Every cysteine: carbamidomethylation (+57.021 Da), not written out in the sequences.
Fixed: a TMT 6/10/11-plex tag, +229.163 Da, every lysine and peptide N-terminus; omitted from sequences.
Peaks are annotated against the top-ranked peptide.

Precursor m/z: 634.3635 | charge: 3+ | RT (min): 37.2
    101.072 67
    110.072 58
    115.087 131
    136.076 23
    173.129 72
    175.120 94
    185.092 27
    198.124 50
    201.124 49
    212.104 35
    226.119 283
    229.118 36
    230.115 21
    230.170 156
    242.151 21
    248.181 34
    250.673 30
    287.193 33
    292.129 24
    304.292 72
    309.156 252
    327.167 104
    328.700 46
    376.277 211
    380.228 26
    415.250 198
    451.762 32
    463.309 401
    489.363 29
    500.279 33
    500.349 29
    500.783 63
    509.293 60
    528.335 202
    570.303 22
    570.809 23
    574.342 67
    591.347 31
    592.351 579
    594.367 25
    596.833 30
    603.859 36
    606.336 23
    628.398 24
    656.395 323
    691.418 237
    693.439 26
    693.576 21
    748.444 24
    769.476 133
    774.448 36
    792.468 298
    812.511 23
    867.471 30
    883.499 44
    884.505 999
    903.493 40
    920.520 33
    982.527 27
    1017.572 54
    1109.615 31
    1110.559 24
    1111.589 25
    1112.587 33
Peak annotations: 101.072 [imm(Q)], 173.129 [int. TV-CO], 198.124 [int. PQ-CO], 201.124 [int. TV], 212.104 [int. QT-H2O], 226.119 [int. PQ], 229.118 [int. LD], 230.115 [int. QT], 230.170 [intact tag], 242.151 [int. QI], 287.193 [b1], 309.156 [int. PQT-H2O], 327.167 [int. PQT], 376.277 [y1], 415.250 [b2], 451.762 [y6-H2O++], 463.309 [y2], 500.783 [y7-NH3++], 509.293 [y7++], 528.335 [b3], 574.342 [y3-H2O], 592.351 [y3], 628.398 [a4], 656.395 [b4], 691.418 [y4], 769.476 [b5], 774.448 [y5-H2O], 792.468 [y5], 867.471 [b6-NH3], 884.505 [b6], 903.493 [y6-NH3], 920.520 [y6], 1017.572 [y7], 1109.615 [b8]
Putative peptide: GQIQLDPQTVESK, almost certain, 99%
PTMs: only the fixed ones | Chemical formula: C77[13C]8H143N19[15N]2O27 | Mass error: +0.8 ppm | Bond coverage: 12 of 12 | Source protein: Active breakpoint cluster region-related protein (Abr, A0A0G2JTR4) | Protein's organism: Rattus norvegicus | Order not shown by the fragments: none

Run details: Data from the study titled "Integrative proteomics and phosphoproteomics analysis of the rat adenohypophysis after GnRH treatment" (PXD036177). Sample source (organism): Rattus norvegicus. The study asks how gonadotropin-releasing hormone (GnRH) stimulation changes protein abundance and protein phosphorylation in the rat adenohypophysis, in relation to FSH synthesis and secretion. Male rats received a GnRH analog (gonadorelin) or served as negative controls, three pooled replicates per group. Samples were TMT-labelled, combined, fractionated by high-pH HPLC and analysed for the proteome and an IMAC-enriched phosphoproteome. Experimental condition: material: adenohypophysis; multiplexed conditions: negative control and GnRH (gonadorelin) treated. Proteolysis was carried out with trypsin. Recorded with HCD fragmentation (instrument: Q Exactive HF).